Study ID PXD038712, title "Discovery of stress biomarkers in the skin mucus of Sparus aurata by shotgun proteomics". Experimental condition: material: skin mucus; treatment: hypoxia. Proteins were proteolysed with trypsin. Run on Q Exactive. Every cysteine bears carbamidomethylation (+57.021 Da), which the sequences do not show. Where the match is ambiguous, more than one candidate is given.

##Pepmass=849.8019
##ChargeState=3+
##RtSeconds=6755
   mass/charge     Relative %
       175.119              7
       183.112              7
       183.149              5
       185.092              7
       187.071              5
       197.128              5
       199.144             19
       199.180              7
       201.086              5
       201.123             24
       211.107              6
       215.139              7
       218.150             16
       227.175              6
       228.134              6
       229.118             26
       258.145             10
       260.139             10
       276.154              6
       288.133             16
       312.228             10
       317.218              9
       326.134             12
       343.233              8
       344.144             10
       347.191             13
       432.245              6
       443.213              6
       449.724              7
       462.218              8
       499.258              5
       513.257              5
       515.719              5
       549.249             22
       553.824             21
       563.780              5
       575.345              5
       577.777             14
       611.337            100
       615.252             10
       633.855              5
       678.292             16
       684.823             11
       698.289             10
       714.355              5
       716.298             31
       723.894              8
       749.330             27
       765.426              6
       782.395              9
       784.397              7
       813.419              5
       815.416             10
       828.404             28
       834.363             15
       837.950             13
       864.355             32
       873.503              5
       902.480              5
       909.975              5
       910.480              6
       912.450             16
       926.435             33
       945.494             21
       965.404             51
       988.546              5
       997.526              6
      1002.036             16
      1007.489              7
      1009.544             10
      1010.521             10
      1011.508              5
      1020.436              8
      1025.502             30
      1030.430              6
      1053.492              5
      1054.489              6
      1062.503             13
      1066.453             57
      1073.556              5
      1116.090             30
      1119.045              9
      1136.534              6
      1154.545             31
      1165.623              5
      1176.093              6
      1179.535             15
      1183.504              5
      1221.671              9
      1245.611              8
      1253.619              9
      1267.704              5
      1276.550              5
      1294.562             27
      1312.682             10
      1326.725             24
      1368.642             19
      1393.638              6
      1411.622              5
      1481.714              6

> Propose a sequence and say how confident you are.
RVQQRPLLDDPQLDSGALIDVAK
Posterior probability: 99%
Competing matches: none in contention

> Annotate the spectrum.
{"218.150": "y2 +AK", "317.218": "y3 +V", "432.245": "y4 +D", "873.503": "y9", "1326.725": "y13", "553.824": "b9^2+", "1221.671": "b10 +D", "611.337": "b10^2+", "723.894": "b12^2+ +PQ", "837.950": "b14^2+ +LD", "909.975": "b16^2+ +SG", "945.494": "b17^2+ +A", "1002.036": "b18^2+ +L", "1116.090": "b20^2+ +ID", "1165.623": "b21^2+ +V", "201.123": "y2-17", "1009.544": "y19-18^2+", "344.144": "int. LDD", "910.480": "b16^2+ 13C"}